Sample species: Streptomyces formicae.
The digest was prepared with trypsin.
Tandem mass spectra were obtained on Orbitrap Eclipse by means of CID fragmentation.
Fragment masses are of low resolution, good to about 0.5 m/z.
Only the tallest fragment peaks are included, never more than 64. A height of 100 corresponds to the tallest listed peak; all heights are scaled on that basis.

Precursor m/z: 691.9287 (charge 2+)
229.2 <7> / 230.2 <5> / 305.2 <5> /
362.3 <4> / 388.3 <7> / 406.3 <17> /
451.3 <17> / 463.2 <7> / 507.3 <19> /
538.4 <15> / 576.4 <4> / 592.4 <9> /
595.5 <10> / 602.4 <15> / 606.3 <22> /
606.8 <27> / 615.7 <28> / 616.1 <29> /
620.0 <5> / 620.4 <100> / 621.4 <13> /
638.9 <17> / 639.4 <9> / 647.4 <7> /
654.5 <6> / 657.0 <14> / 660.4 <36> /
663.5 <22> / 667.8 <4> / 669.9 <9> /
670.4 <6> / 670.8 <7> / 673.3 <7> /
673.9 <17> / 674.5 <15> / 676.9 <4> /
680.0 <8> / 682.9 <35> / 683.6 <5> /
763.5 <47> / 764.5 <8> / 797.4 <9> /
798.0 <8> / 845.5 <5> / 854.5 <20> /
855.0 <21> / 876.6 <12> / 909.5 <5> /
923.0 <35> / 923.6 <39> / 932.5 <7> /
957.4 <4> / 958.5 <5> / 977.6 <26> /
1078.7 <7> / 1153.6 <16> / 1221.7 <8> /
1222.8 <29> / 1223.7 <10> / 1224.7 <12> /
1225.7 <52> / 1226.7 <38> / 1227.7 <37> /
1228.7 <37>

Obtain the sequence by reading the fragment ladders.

Since the precursor at m/z 691.9287 has charge 2+, its neutral mass is 1381.843 Da.

The y ions, taken from the C-terminus, build up from water plus a proton (19.018):
y1 451.3: +432.3 = K(+304.21)
y2 538.4: +87.1 = S
y3 595.5: +57.1 = G
y5 763.5: +168.0 = perhaps A + P (order unknown)
y6 876.6: +113.1 = L/I
y7 977.6: +101.0 = T
Delta mass, final y ion to intact peptide (MH+): 405.3 = T with the terminal +304.21

b series, read from the N-terminus, starting from a proton (1.007):
b1 406.3: +405.3 = T with the terminal +304.21
b2 507.3: +101.0 = T
b3 620.4: +113.1 = L/I
b(n) 845.5: +225.1 = perhaps P + Q (order unknown)
b(n) 932.5: +87.0 = S
Difference between MH+ less water and the last b ion: 432.3 = K(+304.21)

The steps fix [+304.2071]-TTL[168.0]GSK[+304.2071], where a mass stands for residues that they leave open. Any L could be I.

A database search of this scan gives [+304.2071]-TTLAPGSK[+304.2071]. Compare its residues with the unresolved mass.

The gap of 168.0 is AP, calculated 168.090.
Calculated mass 1381.843 Da; observed 1381.843 Da.

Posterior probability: 0.99
Ions assigned: 620.4 is b3, 763.5 is y5, 682.9 is parent-18^2+, 977.6 is y7, 663.5 is a4, 507.3 is b2, 406.3 is b1, 451.3 is y1, 538.4 is y2, 602.4 is b3-18, 621.4 is b3 M+1, 876.6 is y6, 595.5 is y3, 592.4 is a3, 764.5 is y5 M+1, 932.5 is b7, 673.3 is b4-18, 845.5 is b6